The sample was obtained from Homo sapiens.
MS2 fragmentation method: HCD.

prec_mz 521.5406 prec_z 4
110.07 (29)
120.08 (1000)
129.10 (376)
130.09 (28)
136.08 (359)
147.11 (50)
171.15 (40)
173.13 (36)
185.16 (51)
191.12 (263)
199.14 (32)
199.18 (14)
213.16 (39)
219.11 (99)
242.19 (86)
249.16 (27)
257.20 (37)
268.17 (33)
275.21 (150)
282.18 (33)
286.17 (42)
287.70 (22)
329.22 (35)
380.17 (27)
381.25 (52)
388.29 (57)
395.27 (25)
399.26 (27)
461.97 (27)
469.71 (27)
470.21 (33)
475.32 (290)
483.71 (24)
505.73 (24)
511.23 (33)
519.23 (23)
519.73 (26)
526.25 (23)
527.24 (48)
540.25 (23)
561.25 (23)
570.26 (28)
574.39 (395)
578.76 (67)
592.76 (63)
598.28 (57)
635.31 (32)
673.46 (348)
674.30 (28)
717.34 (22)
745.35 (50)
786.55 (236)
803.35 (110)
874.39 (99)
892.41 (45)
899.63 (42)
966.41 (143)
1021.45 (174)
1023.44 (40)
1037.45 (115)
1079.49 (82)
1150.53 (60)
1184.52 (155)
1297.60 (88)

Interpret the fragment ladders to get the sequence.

The neutral mass of the precursor (m/z 521.5406, 4+) is 2082.133 Da.

The y series is read from the C-terminus and starts from water plus a proton (19.018):
y1 147.11: +128.09 = K
y2 275.21: +128.10 = K
y3 388.29: +113.08 = L/I
y4 475.32: +87.03 = S
y5 574.39: +99.07 = V
y6 673.46: +99.07 = V
y7 786.55: +113.09 = L/I
y8 899.63: +113.08 = L/I
Gap from the last y ion to MH+: 1183.51 = a stretch of undetermined residues

Beginning at a proton (1.007), read the b ions from the N-terminus:
b2 219.11: +218.10 = maybe A + F; order not shown
b 598.28: +379.17 = a stretch of undetermined residues
b 745.35: +147.07 = F
b 892.41: +147.06 = F
b 1021.45: +129.04 = E
b 1184.52: +163.07 = Y
b 1297.60: +113.08 = L/I

Putting the steps together: {218.10}{379.17}FFEYLLVVSLKK. This is not a full sequence. L = Leu or Ile.

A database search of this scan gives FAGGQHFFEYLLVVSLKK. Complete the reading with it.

FA weighs 218.106, for the gap of 218.10.
GGQH weighs 379.160, for the gap of 379.17.
Its calculated mass is 2082.130 Da, and the precursor gives 2082.133.

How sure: 0.99
Fragment annotation: 147.11 y1 +K, 275.21 y2 +K, 388.29 y3 +L, 475.32 y4 +S, 574.39 y5 +V, 287.70 y5^2, 673.46 y6 +V, 786.55 y7 +L, 899.63 y8 +L, 219.11 b2 +FA, 598.28 b6, 745.35 b7 +F, 892.41 b8 +F, 1021.45 b9 +E, 511.23 b9^2, 1184.52 b10 +Y, 592.76 b10^2, 1297.60 b11 +L, 129.10 y1-H2O, 130.09 y1-NH3, 257.20 y2-H2O, 191.12 a2, 171.15 int VV-CO, 185.16 int LV-CO, 199.14 int VV, 213.16 int LV, 242.19 int LK, 268.17 int VVS-H2O, 286.17 int VVS, 329.22 int SLK, 380.17 int GGQH, 399.26 int LVVS, 470.21 int GQHF, 561.25 int HFFE, 110.07 imm(H), 120.08 imm(F), 136.08 imm(Y)